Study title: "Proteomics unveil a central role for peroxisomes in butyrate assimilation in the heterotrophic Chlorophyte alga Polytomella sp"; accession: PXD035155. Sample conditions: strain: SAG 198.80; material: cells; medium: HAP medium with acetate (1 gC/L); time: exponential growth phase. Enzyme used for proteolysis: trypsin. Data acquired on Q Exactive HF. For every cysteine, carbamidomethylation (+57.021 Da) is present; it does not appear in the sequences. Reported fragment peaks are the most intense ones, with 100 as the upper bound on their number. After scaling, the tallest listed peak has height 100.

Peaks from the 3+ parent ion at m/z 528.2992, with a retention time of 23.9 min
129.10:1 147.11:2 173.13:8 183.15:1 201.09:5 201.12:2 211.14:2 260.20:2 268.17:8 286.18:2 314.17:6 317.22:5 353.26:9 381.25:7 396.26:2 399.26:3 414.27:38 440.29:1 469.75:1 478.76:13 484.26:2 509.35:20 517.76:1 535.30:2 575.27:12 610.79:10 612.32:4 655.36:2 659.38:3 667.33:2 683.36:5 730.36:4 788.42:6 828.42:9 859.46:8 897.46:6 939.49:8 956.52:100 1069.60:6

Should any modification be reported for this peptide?
No, none to report.

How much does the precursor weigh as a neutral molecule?
Using (m/z − 1.00728) × 3, the mass is 1581.876 Da.

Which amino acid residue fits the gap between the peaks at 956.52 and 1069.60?
Here the gap is 113.08, a match for leucine or isoleucine (L/I) with its residue mass of 113.08.

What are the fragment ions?
| m/z | ion |
|---|---|
| 147.11 | y_1 +K |
| 260.20 | y_2 +L |
| 659.38 | y_5 +QDR |
| 788.42 | y_6 +E |
| 859.46 | y_7 +A |
| 956.52 | y_8 +P |
| 478.76 | y_8^2+ |
| 1069.60 | y_9 +I |
| 535.30 | y_9^2+ |
| 201.12 | b_2 +TV |
| 129.10 | y_1-18 |
| 939.49 | y_8-17 |
| 469.75 | y_8-18^2+ |
| 173.13 | a_2 |
| 183.15 | internal-IP-28 |
| 201.09 | internal-AE |
| 211.14 | internal-IP |
| 314.17 | internal-AEL |

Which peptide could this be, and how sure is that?
#1 TVAELIPAEQDRLK (prob. 99%)

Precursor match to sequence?
Expected m/z 528.2982; deviation +2.0 ppm.

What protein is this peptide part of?
Citrate synthase (PPAR00522_LOCUS15355, A0A6U0X887, Polytomella parva), residues 38 to 51.